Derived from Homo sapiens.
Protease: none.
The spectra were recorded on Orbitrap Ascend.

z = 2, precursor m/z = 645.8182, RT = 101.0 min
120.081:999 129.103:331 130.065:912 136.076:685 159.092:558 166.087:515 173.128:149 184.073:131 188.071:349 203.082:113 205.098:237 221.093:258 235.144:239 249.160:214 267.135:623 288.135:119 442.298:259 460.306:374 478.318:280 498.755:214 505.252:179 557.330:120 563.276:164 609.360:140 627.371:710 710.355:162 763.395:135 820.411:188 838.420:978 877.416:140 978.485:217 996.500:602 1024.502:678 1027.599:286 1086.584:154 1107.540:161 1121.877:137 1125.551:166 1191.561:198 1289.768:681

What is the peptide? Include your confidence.
VSFPHAAQWTF, probability 0.99

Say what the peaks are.
120.081 immonium F | 159.092 immonium W | 166.087 y1 | 267.135 y2 | 505.252 int(PHAAQ) | 563.276 b10²⁺ | 820.411 b8-H2O | 838.420 b8 | 996.500 a9 | 1024.502 b9 | 1107.540 b10-H2O | 1125.551 b10 | 1191.561 y10

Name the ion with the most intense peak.
The ion observed at m/z 120.081 is immonium F. It represents the immonium ion of phenylalanine.

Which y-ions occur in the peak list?
y1, y2 and y10.

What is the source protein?
Macrosialin (CD68, P34810), residues 247 to 257.